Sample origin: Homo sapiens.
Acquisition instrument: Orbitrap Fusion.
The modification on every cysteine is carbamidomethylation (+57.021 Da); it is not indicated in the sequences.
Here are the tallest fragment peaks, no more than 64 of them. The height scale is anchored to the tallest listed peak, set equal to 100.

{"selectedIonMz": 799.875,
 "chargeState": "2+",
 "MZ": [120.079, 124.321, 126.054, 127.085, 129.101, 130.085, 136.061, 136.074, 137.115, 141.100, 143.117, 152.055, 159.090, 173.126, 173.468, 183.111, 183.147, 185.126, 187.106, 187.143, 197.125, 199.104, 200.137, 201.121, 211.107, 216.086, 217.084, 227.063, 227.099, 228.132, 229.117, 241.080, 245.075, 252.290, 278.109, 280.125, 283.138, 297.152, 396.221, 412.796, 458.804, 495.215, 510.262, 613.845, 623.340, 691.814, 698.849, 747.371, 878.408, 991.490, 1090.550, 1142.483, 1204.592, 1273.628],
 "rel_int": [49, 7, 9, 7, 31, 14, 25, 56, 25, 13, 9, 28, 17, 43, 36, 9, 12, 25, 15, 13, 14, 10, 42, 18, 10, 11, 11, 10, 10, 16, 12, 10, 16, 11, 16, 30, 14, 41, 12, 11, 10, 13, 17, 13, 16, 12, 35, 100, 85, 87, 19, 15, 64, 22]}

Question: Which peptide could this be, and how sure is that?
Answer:
1. NLS(ph)GGVLMGFMLNR(+10) [0.99]

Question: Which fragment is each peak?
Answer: {"y1": 185.126, "y6": 747.371, "y7": 878.408, "y8": 991.490, "y9": 1090.550, "y11": 1204.592, "b2": 228.132, "y12-H3PO4": 1273.628, "b2-NH3": 211.107, "b3-H3PO4": 297.152, "b6-H3PO4": 510.262, "b7-H3PO4": 623.340, "a2": 200.137, "Imm-F": 120.079}

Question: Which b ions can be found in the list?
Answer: b2.

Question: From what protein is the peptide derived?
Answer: C-myc promoter-binding protein (DENND4A, Q7Z401), residues 1033 to 1046.

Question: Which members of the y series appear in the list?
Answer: y1, y6, y7, y8, y9 and y11.